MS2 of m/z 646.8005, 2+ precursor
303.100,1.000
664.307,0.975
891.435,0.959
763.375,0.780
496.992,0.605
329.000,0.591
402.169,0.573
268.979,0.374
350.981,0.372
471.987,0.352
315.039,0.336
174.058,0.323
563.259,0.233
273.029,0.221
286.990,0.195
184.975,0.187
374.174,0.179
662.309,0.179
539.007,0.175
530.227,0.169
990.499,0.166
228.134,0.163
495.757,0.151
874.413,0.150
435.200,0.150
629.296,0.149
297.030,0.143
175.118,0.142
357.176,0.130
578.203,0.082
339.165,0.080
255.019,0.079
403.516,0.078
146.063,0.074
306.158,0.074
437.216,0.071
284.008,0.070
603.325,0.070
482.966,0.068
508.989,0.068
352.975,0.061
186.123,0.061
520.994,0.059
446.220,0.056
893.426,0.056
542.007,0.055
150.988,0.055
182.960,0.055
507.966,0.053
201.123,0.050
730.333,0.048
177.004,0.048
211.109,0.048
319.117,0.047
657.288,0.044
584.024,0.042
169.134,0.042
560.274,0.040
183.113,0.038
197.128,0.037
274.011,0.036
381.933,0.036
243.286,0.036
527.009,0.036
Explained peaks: 146.063 -> a1; 174.058 -> b1; 175.118 -> y1; 183.113 -> int VT-H2O; 201.123 -> int VT; 228.134 -> int VQ; 303.100 -> b2; 306.158 -> y2; 339.165 -> int EVQ-H2O; 357.176 -> int EVQ; 374.174 -> a3; 402.169 -> b3; 435.200 -> y3; 437.216 -> y7-H2O(2+); 446.220 -> y7(2+); 495.757 -> y8(2+); 530.227 -> b4; 560.274 -> y9(2+); 563.259 -> y4; 629.296 -> b5; 664.307 -> y5; 763.375 -> y6; 874.413 -> y7-NH3; 891.435 -> y7; 990.499 -> y8
Sequence: [+42.0106]-MEVQVTQEMR
Conf.: high, 99%
Lower-ranked matches: n/a
Modifications: acetylation on the N-terminus
Chemical formula: C52H89N15O19S2
Mass error: -2.8 ppm
Matched intensity: 57%
Taxon: Homo sapiens

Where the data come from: Species sampled: Homo sapiens. Fragment ions were generated by HCD.